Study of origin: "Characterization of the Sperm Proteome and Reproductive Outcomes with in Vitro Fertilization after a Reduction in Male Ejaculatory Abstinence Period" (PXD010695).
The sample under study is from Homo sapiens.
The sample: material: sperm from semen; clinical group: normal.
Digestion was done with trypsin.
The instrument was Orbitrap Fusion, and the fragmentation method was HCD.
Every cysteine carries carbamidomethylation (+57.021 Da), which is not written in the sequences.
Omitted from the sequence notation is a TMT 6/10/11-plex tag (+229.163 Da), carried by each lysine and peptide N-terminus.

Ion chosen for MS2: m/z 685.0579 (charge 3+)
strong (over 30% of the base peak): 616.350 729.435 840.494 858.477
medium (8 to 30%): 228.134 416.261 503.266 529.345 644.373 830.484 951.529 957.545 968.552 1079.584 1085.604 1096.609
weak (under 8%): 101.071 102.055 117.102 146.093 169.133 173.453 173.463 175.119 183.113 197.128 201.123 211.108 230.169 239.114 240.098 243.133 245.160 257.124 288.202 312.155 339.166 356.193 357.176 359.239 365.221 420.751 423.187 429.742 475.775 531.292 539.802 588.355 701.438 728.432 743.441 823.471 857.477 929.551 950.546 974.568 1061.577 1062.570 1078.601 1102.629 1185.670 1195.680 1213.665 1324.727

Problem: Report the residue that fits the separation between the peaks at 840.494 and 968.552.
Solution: Gap of 128.058 observed, consistent with residue mass 128.059 for glutamine (Q).

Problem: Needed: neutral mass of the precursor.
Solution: Mass (neutral) 2052.152 Da, computed as (m/z − 1.00728) × 3.

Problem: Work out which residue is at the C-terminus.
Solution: R, arginine.

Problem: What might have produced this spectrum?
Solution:
- TGDLLEVQQPVDLGALR (confident, 99%)

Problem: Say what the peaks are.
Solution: 858.477: b6 | 840.494: y8 | 616.350: b4 | 729.435: b5 | 529.345: y5 | 957.545: b7 | 503.266: b3 | 644.373: y6 | 968.552: y9 | 951.529: y9-NH3 | 1085.604: b8 | 1096.609: y10 | 830.484: a6 | 228.134: internal VQ | 1079.584: y10-NH3 | 416.261: y4 | 743.441: y7 | 102.055: imm(E) | 175.119: y1 | 257.124: internal QQ | 420.751: y8^2 | 475.775: y9-H2O^2 | 169.133: internal PV-CO | 101.071: imm(Q) | 701.438: a5 | 1213.665: b9 | 312.155: internal PVD | 950.546: y9-H2O | 823.471: y8-NH3 | 929.551: a7 | 243.133: internal LE | 1195.680: y11 | 1078.601: y10-H2O | 197.128: internal PV | 588.355: a4 | 339.166: internal EVQ-H2O | 230.169: tag ion | 359.239: y3 | 357.176: internal EVQ | 356.193: internal VQQ | 1185.670: a9 | 288.202: y2 | 539.802: y10-H2O^2 | 1324.727: y12